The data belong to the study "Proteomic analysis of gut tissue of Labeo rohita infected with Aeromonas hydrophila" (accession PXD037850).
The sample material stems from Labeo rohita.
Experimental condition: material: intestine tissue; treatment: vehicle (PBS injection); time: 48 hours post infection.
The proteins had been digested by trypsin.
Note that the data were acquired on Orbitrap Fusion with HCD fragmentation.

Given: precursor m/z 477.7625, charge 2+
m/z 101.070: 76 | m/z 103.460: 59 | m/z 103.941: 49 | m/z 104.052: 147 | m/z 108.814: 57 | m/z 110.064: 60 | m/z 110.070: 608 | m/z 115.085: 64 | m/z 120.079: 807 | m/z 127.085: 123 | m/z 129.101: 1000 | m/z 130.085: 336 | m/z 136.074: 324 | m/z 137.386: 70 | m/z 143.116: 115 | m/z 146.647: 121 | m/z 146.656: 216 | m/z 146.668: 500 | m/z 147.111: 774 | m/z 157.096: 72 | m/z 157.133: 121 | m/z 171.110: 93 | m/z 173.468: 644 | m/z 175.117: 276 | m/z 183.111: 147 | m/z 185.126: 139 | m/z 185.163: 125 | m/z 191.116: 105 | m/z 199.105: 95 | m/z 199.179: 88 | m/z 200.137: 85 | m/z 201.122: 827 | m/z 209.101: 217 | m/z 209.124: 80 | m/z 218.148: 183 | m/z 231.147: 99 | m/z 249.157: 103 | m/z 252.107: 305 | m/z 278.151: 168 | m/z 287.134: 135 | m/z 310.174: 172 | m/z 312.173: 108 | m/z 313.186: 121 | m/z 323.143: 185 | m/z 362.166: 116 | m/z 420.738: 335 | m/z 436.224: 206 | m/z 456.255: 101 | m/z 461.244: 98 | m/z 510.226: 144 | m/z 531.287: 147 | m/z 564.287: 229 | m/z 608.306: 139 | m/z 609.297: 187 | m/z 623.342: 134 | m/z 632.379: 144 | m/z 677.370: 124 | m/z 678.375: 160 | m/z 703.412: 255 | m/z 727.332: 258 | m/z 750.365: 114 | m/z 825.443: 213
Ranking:
1. (carb)-AHAIQIMK (highly likely)
Modifications: carbamylation on the N-terminus
Calculated mass: 953.5117 Da
Mass error: -1.3 ppm
Matched intensity: 38%
Cleavages seen: 7 of 7
Species: Labeo rohita
Peak annotations: y1 at 147.111, y2 at 278.151, y5 at 632.379, y6 at 703.412, y7++ at 420.738, b2 at 252.107, b3 at 323.143, b4 at 436.224, b5 at 564.287, b6 at 677.370, y1-H2O at 129.101, y1-NH3 at 130.085, internal AIQ at 313.186, immonium Q at 101.070, immonium M at 104.052, immonium H at 110.070